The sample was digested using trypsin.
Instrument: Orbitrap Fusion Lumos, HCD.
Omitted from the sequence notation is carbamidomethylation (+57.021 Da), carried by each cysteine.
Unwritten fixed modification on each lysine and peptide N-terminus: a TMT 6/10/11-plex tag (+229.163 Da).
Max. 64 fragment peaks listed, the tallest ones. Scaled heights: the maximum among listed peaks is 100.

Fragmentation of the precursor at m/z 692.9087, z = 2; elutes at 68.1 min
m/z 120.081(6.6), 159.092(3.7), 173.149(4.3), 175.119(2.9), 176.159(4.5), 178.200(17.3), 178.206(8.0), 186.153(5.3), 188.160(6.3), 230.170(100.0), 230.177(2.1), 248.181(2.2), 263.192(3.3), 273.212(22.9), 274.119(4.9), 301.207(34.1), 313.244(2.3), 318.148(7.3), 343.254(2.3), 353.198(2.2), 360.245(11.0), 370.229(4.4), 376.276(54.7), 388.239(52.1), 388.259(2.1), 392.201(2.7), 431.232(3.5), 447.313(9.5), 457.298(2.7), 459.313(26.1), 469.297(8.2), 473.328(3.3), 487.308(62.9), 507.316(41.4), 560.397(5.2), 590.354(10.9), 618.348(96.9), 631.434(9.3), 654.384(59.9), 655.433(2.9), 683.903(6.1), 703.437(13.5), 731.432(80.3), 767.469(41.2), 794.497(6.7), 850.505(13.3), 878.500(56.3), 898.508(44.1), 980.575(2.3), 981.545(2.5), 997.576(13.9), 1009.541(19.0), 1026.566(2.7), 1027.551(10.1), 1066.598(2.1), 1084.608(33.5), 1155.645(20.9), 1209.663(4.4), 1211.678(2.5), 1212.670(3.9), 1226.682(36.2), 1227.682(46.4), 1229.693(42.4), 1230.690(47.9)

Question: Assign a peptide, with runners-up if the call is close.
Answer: ASVMLFMK (0.99)

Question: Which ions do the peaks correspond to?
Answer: y1+ 376.276 | y2+ 507.316 | y3+ 654.384 | y4+ 767.469 | y5+ 898.508 | y6+ 997.576 | y7+ 1084.608 | b1+ 301.207 | b2+ 388.239 | b3+ 487.308 | b4+ 618.348 | b5+ 731.432 | b6+ 878.500 | b7+ 1009.541 | y7-H2O+ 1066.598 | b2-H2O+ 370.229 | b3-H2O+ 469.297 | a1+ 273.212 | a2+ 360.245 | a3+ 459.313 | a4+ 590.354 | a5+ 703.437 | a6+ 850.505 | a7+ 981.545 | precursor-H2O++ 683.903 | int(SVM) 318.148 | int(MLF) 392.201 | int(SVML) 431.232 | F immonium 120.081 | cleaved tag 230.170

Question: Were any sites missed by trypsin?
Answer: No, none.

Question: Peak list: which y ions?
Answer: y1, y2, y3, y4, y5, y6 and y7.